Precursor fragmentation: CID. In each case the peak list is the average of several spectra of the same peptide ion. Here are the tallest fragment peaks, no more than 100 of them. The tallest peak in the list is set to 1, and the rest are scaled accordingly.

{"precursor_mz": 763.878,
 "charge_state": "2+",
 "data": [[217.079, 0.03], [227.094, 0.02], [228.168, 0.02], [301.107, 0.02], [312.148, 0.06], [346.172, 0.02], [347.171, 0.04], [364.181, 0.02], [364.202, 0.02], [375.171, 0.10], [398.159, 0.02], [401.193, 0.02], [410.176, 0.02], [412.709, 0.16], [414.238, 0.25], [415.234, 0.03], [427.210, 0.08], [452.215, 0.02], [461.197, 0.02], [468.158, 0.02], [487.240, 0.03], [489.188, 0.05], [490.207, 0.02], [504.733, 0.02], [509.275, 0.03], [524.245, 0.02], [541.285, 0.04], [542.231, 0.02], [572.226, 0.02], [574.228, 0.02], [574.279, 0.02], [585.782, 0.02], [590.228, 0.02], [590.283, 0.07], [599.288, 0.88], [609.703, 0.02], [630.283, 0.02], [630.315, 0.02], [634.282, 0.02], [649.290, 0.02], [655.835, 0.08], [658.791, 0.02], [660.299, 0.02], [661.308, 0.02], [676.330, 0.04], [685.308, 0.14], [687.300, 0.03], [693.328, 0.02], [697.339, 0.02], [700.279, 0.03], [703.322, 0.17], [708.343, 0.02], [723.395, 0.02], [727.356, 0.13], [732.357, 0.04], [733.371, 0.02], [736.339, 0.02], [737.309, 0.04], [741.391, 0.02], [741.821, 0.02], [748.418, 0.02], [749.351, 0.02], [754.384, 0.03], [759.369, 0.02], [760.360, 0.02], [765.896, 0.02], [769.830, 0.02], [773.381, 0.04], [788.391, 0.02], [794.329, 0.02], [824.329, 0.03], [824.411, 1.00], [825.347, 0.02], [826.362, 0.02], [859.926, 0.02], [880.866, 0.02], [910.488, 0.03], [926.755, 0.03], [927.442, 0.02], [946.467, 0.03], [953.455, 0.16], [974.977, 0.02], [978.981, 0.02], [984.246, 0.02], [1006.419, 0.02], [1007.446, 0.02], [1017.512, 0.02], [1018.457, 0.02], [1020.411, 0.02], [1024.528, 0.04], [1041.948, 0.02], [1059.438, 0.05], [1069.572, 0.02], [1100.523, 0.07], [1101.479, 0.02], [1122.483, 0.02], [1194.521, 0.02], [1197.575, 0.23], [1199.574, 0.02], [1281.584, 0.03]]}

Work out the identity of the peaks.
414.238  y4
630.315  y6
727.356  y7
364.181  y7^2
824.411  y8
412.709  y8^2
953.455  y9
1100.523  y10
1197.575  y11
599.288  y11^2
655.835  y12^2
217.079  b2
427.210  b4
574.279  b5
703.322  b6
1281.584  b12
590.283  y11-H2O^2
697.339  y13-H2O^2
312.148  b3-H2O
685.308  b6-H2O

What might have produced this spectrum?
* DTIPFEPPTDPAAR (confidence 0.99)